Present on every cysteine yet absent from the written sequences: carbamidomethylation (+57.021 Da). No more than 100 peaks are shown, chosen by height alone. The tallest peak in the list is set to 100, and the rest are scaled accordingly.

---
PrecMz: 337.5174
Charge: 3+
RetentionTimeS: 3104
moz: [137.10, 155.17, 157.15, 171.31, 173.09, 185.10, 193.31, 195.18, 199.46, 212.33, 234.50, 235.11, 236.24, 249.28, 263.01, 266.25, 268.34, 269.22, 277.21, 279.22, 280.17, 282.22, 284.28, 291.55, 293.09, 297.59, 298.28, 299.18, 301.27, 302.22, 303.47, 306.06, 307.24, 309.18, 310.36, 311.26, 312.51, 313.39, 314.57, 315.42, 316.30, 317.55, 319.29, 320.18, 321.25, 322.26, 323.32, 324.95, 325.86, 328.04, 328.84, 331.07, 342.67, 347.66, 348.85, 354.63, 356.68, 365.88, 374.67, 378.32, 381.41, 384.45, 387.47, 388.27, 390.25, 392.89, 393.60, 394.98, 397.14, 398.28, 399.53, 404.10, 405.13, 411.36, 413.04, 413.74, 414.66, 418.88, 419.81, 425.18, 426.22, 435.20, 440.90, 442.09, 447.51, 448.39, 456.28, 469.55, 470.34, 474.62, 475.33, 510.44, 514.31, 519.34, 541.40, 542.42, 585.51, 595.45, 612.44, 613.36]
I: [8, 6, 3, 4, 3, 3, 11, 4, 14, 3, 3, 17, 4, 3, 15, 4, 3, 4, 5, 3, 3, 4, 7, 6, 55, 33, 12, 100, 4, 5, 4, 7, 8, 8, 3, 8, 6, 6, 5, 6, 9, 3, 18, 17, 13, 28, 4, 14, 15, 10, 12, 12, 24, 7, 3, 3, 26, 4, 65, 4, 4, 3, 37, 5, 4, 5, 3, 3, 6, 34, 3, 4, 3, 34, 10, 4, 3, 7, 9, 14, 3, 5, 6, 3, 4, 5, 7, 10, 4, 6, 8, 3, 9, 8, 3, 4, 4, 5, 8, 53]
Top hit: DFK[Label:13C(6)15N(2)]DVVNR[Label:13C(6)15N(4)]
Estimated confidence: 0.99
Elemental formula: C31[13C]12H69N7[15N]6O14
Calculated mass: 1009.5312 Da
Precursor error: -0.8 ppm
Bonds covered: 6 of 7
From protein: Penicillin binding protein 2 (pbpB, A0A0H3KCS5)
Protein positions: 380-387
Organism: Staphylococcus aureus
Observed mass: 1009.530 Da
Order taken from the database: D1-F2
Assigned peaks: 185.10 = y1 +R[Label:13C(6)15N(4)]; 299.18 = y2 +N; 398.28 = y3 +V; 612.44 = y5 +DV; 374.67 = y6++ +K[Label:13C(6)15N(2)]; 263.01 = b2 +DF; 514.31 = b4 +K[Label:13C(6)15N(2)]D; 613.36 = b5 +V; 356.68 = b6++ +V; 235.11 = a2

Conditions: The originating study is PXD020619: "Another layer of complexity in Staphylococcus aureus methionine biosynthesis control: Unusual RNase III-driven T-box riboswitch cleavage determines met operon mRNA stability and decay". The specimen is from Staphylococcus aureus subsp. aureus str. Newman. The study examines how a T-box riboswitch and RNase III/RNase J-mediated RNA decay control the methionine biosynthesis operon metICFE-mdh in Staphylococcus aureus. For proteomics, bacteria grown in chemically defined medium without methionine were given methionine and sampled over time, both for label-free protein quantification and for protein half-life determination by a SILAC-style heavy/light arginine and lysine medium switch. Proteolytic enzyme: trypsin. For these spectra the fragmentation method was CID. Fragment masses are of low resolution, good to about 0.5 m/z.